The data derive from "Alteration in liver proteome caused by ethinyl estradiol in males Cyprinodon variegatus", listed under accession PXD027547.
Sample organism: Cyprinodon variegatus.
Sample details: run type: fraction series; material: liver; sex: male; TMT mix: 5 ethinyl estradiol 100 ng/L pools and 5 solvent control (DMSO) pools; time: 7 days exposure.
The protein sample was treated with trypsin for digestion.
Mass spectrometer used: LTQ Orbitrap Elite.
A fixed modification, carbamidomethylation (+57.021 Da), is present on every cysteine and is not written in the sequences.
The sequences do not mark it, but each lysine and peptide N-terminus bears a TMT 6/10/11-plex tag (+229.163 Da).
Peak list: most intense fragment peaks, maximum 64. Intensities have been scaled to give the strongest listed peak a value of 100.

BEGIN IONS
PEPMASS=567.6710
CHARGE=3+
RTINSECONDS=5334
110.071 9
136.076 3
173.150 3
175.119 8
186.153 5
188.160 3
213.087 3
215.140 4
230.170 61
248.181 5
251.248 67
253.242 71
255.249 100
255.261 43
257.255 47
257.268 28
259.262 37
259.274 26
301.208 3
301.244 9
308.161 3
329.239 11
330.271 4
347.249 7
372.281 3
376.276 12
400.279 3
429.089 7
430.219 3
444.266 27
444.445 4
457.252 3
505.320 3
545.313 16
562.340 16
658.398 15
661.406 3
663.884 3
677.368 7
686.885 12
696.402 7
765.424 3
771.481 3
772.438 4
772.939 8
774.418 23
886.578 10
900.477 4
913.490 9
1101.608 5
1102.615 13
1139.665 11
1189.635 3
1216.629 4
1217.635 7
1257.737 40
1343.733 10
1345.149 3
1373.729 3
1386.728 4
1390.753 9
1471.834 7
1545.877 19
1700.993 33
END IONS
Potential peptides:
* VN(deam)TLIRPDGEK 99%
Modifications: deamidation on N2 | Elemental formula: C69[13C]8H131N17[15N]2O23 | Theoretical neutral mass: 1699.9874 Da | Mass error: +2.2 ppm | Explained intensity: 33% | Backbone bonds with an ion: 10 of 10 | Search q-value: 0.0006
What each peak is:
* 230.170 = whole tag
* 1257.737 = y9
* 1700.993 = p
* 444.266 = b2
* 774.418 = y5
* 562.340 = y3
* 545.313 = b3
* 658.398 = b4
* 376.276 = y1
* 686.885 = y10++
* 1139.665 = b8
* 329.239 = b1
* 301.244 = a1
* 913.490 = y6-NH3
* 677.368 = y4
* 771.481 = b5
* 457.252 = y6-NH3++
* 505.320 = y2